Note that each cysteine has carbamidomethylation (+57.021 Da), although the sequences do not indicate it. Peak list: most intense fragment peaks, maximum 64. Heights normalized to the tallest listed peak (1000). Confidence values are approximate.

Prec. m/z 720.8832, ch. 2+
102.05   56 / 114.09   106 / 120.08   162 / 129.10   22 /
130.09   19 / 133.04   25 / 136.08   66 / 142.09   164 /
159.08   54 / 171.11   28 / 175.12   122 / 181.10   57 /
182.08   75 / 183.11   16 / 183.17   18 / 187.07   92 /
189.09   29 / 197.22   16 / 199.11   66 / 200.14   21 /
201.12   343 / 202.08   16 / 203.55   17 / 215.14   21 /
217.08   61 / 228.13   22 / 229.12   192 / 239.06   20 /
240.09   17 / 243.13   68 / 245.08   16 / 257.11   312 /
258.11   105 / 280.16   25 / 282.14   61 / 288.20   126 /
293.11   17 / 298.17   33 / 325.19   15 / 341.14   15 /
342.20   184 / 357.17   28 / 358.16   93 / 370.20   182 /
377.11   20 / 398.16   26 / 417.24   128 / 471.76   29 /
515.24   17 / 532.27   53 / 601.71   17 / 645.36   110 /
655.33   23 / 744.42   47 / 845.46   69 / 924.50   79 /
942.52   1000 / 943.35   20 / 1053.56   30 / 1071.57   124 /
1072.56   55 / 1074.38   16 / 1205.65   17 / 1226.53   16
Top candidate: (ac)-VDLEPTVIDEIR
ID confidence: very high
Modifications: acetylation on the N-terminus
Molecular formula: C63H105N15O23
Calculated mass: 1439.7508 Da
Error: +0.7 ppm
Intensity explained: 78%
Cleavages seen: 11 of 11
Protein: Tubulin alpha-4A chain (TUBA4A, P68366)
Location: 68-79
Ions assigned:
942.52	y8
201.12	int. TV
257.11	b2
229.12	a2
342.20	a3
370.20	b3
142.09	b1
417.24	y3
288.20	y2
1071.57	y9
175.12	y1
645.36	y5
114.09	a1
358.16	int. DLE
924.50	y8-H2O
845.46	y7
243.13	int. LE
199.11	int. PT
217.08	int. DE-CO
181.10	int. PT-H2O
102.05	immonium E
532.27	y4
744.42	y6
298.17	int. PTV
1053.56	y9-H2O
471.76	y8++
171.11	int. PT-CO
280.16	int. PTV-H2O
655.33	int. PTVIDE
215.14	int. LE-CO
515.24	y4-NH3
183.11	int. TV-H2O
245.08	int. DE

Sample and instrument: The sample analysed here came from Homo sapiens. Post-mortem brain tissue from a person with dementia was separated by ultracentrifugation into soluble and aggregated (amyloidal plaque) protein fractions to profile their proteomes and protein deamidation. Tryptic peptides of each preparation were fractionated by ERLIC and each fraction analysed by LC-MS/MS. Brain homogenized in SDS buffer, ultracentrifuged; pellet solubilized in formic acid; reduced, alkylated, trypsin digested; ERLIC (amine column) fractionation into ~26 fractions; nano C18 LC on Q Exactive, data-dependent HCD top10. MS/MS fragmentation: HCD.